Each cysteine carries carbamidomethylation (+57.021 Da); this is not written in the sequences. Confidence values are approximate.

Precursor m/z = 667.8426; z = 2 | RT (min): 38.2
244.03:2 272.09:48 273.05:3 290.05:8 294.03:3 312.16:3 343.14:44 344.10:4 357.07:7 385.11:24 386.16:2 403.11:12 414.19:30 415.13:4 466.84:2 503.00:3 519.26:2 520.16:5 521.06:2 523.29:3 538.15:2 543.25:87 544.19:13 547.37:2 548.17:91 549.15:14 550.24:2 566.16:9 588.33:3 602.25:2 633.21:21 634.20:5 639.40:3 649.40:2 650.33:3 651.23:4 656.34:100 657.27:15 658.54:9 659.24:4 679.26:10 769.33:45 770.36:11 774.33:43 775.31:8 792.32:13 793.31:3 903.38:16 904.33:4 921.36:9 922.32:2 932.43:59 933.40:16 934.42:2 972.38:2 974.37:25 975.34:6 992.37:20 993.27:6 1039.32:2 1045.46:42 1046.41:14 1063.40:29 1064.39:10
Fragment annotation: {"272.09": "y2", "290.05": "b2", "343.14": "y3", "385.11": "b3-18", "386.16": "b3-18 13C", "403.11": "b3", "414.19": "y4", "415.13": "y4 13C", "523.29": "y9^2", "538.15": "a4", "543.25": "y5", "544.19": "y5 13C", "548.17": "b4-18", "549.15": "b4-18 13C", "566.16": "b4", "639.40": "y6-17", "651.23": "a5", "656.34": "y6", "657.27": "y6 13C", "679.26": "b5", "769.33": "y7", "770.36": "y7 13C", "774.33": "b6-18", "775.31": "b6-18 13C", "792.32": "b6", "793.31": "b6 13C", "903.38": "b7-18", "904.33": "b7-18 13C", "921.36": "b7", "922.32": "b7 13C", "932.43": "y8", "933.40": "y8 13C", "974.37": "b8-18", "975.34": "b8-18 13C", "992.37": "b8", "993.27": "b8 13C", "1045.46": "y9", "1046.41": "y9 13C", "1063.40": "b9", "1064.39": "b9 13C"}
Matches:
* ECIYIIEAAPR - 50%
* ECIYILEAAPR - 50%
These differ only by I and L, which have the same mass.
Observed mass: 1333.671 Da

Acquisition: The sample: run type: standard; material: synthetic tryptic peptide pool. Mass spectrometer: Orbitrap Fusion ETD. Fragmentation method: CID. Fragments were measured at unit resolution, so match them within 0.5 m/z. The sample consists of synthetic peptides.